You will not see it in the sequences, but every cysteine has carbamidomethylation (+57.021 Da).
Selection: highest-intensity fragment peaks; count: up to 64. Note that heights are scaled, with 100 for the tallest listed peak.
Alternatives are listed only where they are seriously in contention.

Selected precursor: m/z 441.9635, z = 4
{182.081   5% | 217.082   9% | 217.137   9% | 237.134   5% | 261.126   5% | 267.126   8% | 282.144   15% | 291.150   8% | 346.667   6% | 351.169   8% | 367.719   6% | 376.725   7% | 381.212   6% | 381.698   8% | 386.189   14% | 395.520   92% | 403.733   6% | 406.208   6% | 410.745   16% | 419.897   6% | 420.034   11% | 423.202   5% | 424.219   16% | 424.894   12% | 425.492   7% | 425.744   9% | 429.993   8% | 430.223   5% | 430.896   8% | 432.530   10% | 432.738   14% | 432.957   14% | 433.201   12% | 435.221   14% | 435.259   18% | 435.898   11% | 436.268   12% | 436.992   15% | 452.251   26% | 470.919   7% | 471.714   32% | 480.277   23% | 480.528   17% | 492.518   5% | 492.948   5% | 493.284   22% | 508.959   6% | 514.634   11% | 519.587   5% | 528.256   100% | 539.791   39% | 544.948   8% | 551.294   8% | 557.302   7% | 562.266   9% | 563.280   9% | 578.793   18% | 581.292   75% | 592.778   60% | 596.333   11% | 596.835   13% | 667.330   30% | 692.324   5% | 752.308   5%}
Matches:
1) ACRRPDADLEEAKAY, 90%
Modified residues: only the fixed ones
Molecular formula: C73H117N23O26S
Monoisotopic mass: 1763.8261 Da
Error: -0.7 ppm
Share of listed intensity explained: 45%
Backbone bonds with an ion: 6 of 14
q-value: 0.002
Peak labels: 528.256 (b9++), 395.520 (b10+++), 581.292 (y5+), 592.778 (b10++), 471.714 (b8++), 452.251 (y4+), 282.144 (y5-H2O++), 435.221 (y4-NH3+), 563.280 (y5-H2O+), 291.150 (y5++), 381.212 (y3+), 346.667 (y6-H2O++), 182.081 (y1+), 692.324 (y6-H2O+)

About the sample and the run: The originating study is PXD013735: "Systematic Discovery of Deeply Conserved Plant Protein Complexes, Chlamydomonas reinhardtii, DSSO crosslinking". Organism(s): Chlamydomonas reinhardtii. The sample: run type: fraction series; strain: UTEX 90; material: whole-cell native extract; treatment: DSSO crosslinking (0.5 mM, 1 hour); extract: size exclusion chromatography fraction of native extract; fraction: SEC fraction 15. Digestion of the proteins employed chymotrypsin. How were the spectra acquired? On Orbitrap Fusion Lumos, using CID.